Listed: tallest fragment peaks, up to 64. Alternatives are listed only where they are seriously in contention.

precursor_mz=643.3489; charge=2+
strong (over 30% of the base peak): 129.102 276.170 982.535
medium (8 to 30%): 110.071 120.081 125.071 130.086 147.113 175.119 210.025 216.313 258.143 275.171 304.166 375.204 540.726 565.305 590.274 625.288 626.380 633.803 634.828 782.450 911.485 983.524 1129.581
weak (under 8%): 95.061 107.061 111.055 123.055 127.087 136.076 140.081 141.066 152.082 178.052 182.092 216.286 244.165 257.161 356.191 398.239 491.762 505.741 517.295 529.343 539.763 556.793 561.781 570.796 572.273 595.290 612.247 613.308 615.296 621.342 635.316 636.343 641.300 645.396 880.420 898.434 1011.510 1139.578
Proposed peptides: {"[Carbamidomethyl]-VFAEHKEIQK": "strong, 85%"}
Share of listed intensity explained: 62% | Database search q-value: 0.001 | Protein's organism: Mus musculus | Order taken from the database: none
Explained peaks:
110.071 imm. H
120.081 imm. F
129.102 a_1
130.086 y_1-17
147.113 y_1
257.161 y_2-18
258.143 y_2-17
275.171 y_2
276.170 a_2
304.166 b_2
375.204 b_3
491.762 y_8^2+
517.295 y_4
556.793 y_9-17^2+
561.781 b_9-17^2+
565.305 y_9^2+
613.308 a_5
634.828 prec-17^2+
641.300 b_5
645.396 y_5
782.450 y_6
880.420 b_7-18
898.434 b_7
911.485 y_7
982.535 y_8
983.524 a_8
1011.510 b_8
1129.581 y_9
1139.578 b_9

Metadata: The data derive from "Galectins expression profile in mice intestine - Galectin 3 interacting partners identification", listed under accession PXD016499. Taxon: Mus musculus. Sample details: strain: C57BL/6; material: jejunum enterocytes. Digestion enzyme: trypsin. MS2 fragmentation method: HCD.